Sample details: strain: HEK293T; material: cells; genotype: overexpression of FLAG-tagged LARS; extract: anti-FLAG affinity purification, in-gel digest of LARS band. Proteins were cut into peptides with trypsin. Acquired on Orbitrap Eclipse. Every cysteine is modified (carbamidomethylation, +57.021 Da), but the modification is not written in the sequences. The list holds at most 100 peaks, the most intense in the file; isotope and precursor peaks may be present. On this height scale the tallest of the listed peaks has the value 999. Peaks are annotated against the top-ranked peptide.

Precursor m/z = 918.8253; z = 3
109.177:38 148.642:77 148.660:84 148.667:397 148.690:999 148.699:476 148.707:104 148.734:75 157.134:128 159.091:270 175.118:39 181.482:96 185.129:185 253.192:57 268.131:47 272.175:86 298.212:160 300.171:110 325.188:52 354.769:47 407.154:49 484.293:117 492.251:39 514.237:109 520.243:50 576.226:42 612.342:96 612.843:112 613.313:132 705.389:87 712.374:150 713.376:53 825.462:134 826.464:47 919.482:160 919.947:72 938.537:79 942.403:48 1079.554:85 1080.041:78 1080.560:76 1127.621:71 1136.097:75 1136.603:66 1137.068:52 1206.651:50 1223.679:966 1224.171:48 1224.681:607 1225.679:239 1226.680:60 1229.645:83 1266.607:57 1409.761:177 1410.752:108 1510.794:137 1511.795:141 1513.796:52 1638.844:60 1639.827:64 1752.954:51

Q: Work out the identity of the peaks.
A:
1223.679	y11
1224.681	y11 M+1
159.091	imm(W)
1225.679	y11 M+2
185.129	b2
1409.761	y12
298.212	b3
712.374	y6
1511.795	y13 M+1
1510.794	y13
825.462	y7
613.313	y5
157.134	a2
484.293	b4
612.843	y11^2+ M+1
300.171	LW internal
514.237	y4
612.342	y11^2+
705.389	y12^2+
272.175	LW-28 internal
1079.554	y18^2+
938.537	y8
1136.097	y19^2+
1136.603	y19^2+ M+1
1226.680	y11 M+3
1638.844	y14
713.376	y6 M+1
1513.796	b12-18
520.243	LENY internal
1206.651	y11-17
407.154	ENY internal
826.464	y7 M+1
175.118	y1

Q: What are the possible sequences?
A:
* AILWLENYLQTWPSTILVVSHDR: 0.99

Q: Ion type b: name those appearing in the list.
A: b2, b3 and b4.

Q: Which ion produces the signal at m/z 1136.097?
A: m/z 1136.097 is due to y19^2+, that is, the last 19 residues (LENYLQTWPSTILVVSHDR), charge 2+.

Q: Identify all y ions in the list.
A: y1, y4, y5, y6, y7, y8, y11, y12, y13, y14, y18 and y19.